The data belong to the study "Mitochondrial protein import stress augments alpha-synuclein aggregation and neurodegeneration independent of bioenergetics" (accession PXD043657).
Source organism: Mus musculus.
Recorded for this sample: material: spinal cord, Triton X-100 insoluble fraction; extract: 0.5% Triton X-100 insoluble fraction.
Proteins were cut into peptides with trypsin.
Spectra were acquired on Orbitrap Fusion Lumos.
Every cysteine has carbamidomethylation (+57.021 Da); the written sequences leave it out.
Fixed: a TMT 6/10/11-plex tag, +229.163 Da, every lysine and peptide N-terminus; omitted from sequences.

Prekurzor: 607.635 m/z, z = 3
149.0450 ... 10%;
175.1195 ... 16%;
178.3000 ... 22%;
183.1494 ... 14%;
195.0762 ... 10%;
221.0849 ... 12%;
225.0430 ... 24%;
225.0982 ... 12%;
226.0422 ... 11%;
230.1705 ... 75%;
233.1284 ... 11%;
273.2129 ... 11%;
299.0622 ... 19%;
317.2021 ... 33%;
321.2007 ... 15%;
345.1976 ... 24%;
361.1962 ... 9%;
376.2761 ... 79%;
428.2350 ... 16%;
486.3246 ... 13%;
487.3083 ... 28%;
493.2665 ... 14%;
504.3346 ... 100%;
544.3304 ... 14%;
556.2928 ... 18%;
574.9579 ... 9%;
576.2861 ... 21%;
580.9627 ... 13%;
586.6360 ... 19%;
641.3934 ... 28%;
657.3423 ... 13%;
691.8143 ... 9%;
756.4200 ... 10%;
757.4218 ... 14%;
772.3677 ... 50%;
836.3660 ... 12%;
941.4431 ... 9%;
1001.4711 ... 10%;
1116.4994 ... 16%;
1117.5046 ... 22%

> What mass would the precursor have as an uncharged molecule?
Evaluating 3 × (m/z − 1.00728) gives 1819.883 Da.

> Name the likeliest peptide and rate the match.
DM[Oxidation]QTDTQDHQK (prob. 99%)

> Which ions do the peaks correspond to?
m/z 376.28: y1 +K
m/z 504.33: y2 +Q
m/z 641.39: y3 +H
m/z 321.20: y3^2
m/z 756.42: y4 +D
m/z 493.27: y6^2 +TQ
m/z 345.20: b1 +D
m/z 836.37: b5
m/z 486.32: y2-18
m/z 487.31: y2-17
m/z 428.24: b2-64
m/z 556.29: b3-64
m/z 657.34: b4-64
m/z 772.37: b5-64
m/z 1001.47: b7-64
m/z 1116.50: b8-64
m/z 317.20: a1
m/z 230.17: whole tag

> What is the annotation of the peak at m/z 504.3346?
The peak at m/z 504.3346 is assigned to y2, which represents the last 2 residues (QK), charge 1+.